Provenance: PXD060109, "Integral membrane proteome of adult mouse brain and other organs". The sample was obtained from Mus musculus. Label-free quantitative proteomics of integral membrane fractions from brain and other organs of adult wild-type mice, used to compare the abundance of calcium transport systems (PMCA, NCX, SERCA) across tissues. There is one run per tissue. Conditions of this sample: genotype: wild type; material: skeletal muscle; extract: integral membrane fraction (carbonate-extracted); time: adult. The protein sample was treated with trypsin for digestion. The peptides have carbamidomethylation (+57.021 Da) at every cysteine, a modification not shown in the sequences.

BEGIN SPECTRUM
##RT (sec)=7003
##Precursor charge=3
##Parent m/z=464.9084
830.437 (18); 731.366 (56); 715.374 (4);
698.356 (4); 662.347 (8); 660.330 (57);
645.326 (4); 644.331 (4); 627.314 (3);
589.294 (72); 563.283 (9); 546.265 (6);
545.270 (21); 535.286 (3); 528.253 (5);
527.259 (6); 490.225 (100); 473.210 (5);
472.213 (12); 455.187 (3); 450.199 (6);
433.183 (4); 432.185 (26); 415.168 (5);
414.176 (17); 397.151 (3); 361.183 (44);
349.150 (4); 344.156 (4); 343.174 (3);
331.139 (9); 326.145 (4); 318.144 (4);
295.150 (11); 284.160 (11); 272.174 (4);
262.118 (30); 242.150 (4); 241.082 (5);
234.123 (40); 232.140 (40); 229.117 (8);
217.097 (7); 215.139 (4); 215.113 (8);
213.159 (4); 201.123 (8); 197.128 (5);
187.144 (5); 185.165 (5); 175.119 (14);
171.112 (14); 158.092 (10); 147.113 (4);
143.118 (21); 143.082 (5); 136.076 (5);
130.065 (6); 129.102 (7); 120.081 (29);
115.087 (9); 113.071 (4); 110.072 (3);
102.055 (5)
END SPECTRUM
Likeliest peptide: NFSTIVAAVEEGR
Confidence in the match: confident, 99%
Chemical formula: C60H97N17O21 | Calculated monoisotopic mass: 1391.7045 Da | Bond coverage: 11 of 12 | Measured neutral mass: 1391.703 Da | Cleavage: one end was not made by the enzyme | Order not shown by the fragments: N1-F2
Marked peaks: E immonium at 102.055 | int. AA-CO at 115.087 | F immonium at 120.081 | int. AA at 143.082 | int. VA-CO at 143.118 | y1-NH3 at 158.092 | int. VA at 171.112 | y1 at 175.119 | int. IV-CO at 185.165 | int. TI-CO at 187.144 | int. TI-H2O at 197.128 | int. VE-CO at 201.123 | int. IV at 213.159 | y2-NH3 at 215.113 | int. TI at 215.139 | int. VE at 229.117 | y2 at 232.140 | a2 at 234.123 | int. VAA at 242.150 | b2 at 262.118 | y5++ at 295.150 | b3-H2O at 331.139 | y3-H2O at 343.174 | y3-NH3 at 344.156 | b3 at 349.150 | y3 at 361.183 | b4-H2O at 432.185 | b4 at 450.199 | y4-H2O at 472.213 | y4 at 490.225 | a5 at 535.286 | b5-H2O at 545.270 | b5 at 563.283 | y5 at 589.294 | b6-NH3 at 645.326 | y6 at 660.330 | b6 at 662.347 | b7-H2O at 715.374 | y7 at 731.366 | y8 at 830.437